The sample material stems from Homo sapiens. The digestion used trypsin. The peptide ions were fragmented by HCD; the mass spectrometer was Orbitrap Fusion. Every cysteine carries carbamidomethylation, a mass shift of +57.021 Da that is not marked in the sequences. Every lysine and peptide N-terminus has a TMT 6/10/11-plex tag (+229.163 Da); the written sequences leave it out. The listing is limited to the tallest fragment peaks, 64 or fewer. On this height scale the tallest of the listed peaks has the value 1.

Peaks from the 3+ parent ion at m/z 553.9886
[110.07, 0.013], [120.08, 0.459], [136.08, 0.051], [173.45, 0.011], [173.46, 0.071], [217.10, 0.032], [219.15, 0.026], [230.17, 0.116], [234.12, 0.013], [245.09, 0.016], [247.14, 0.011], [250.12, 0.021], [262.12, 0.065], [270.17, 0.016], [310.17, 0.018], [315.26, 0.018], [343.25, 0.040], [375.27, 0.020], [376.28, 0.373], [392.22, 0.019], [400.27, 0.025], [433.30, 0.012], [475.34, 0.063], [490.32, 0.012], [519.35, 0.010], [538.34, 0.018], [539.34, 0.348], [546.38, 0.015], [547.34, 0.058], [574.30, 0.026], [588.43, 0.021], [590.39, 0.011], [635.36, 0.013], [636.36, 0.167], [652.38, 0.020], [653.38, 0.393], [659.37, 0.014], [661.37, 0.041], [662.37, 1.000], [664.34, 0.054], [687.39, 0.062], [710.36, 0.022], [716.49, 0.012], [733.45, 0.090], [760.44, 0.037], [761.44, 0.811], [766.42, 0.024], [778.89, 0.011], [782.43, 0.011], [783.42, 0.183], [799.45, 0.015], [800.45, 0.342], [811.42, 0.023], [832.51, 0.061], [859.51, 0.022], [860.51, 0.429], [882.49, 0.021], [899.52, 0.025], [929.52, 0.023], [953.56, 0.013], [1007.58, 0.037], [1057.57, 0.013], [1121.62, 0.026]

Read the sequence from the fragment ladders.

Since the precursor at m/z 553.9886 has charge 3+, its neutral mass is 1658.944 Da.

From the C-terminus, the y series, with water plus one proton (19.018) as its origin:
y1 376.28: +357.26 = K(+229.16)
y2 539.34: +163.06 = Y
y3 653.38: +114.04 = N
y4 800.45: +147.07 = F
y5 899.52: +99.07 = V
Remainder from the last y ion to MH+: 760.43 = a gap of unknown composition

b series read N-terminus first; origin at a proton (1.007):
b1 343.25: +342.24 = L/I with the terminal +229.16
b2 400.27: +57.02 = G
b3 547.34: +147.07 = F
b4 662.37: +115.03 = D
b5 761.44: +99.07 = V
b6 860.51: +99.07 = V
b7 1007.58: +147.07 = F
b8 1121.62: +114.04 = N
MH+ less water exceeds the last b ion by 520.32, corresponding to a gap that fits K(+229.16) + Y (order open)

The peptide matched here is LGFDVVFNYK; its mass is calculated as 1658.944 Da. Caveat: nothing in these steps tells L from I.

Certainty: 0.99
Fragment ions: 120.08 Imm-F, 136.08 Imm-Y, 219.15 internal VF-28, 230.17 tag ion, 234.12 internal FN-28, 247.14 internal VF, 262.12 internal FN, 270.17 y2^2, 315.26 a1, 343.25 b1, 376.28 y1, 392.22 y4-17^2, 400.27 b2, 519.35 a3, 539.34 y2, 547.34 b3, 636.36 y3-17, 653.38 y3, 662.37 b4, 733.45 a5, 761.44 b5, 783.42 y4-17, 800.45 y4, 832.51 a6, 860.51 b6, 882.49 y5-17, 899.52 y5, 1007.58 b7, 1121.62 b8